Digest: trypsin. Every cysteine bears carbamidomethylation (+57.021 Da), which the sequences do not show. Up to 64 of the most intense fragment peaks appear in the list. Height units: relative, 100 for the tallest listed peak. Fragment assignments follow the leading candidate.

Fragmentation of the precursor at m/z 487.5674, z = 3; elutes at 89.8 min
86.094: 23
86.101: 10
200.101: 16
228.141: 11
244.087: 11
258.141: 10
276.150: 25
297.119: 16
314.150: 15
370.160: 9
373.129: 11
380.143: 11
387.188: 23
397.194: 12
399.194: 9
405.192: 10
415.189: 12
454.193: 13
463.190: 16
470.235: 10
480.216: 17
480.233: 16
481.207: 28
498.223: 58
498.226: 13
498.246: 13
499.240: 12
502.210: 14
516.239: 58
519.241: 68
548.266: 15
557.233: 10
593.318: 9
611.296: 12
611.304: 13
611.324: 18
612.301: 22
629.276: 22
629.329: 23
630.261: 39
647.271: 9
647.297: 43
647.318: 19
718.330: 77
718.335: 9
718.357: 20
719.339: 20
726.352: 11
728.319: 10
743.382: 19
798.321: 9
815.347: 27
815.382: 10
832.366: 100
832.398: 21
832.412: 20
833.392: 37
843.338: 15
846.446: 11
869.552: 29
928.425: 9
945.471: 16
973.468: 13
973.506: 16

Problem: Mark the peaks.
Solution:
276.150 → y2 +EK
405.192 → y3 +E
519.241 → y4 +N
647.297 → y5 +Q
718.335 → y6 +A
832.366 → y7 +N
945.471 → y8 +L
200.101 → b2 +QA
314.150 → b3 +N
415.189 → b4 +T
516.239 → b5 +T
629.329 → b6 +L
743.382 → b7 +N
258.141 → y2-18
387.188 → y3-18
502.210 → y4-17
629.276 → y5-18
630.261 → y5-17
815.347 → y7-17
928.425 → y8-17
297.119 → b3-17
498.226 → b5-18
611.324 → b6-18
612.301 → b6-17
726.352 → b7-17
86.094 → L/I immonium

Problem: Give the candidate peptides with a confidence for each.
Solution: QANTTLNAQNEEK - very high

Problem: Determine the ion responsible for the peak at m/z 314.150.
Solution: That's b3 at m/z 314.150, in other words the first 3 residues (QAN), charge 1+.

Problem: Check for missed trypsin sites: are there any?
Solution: No.

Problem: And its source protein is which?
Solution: DUF904 domain-containing protein (DD776_02260, A0A3N5C890, Helicobacter pylori), residues 34 to 46; it is shared, with other genes numbering 11.

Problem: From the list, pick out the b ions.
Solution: b2, b3, b4, b5, b6 and b7.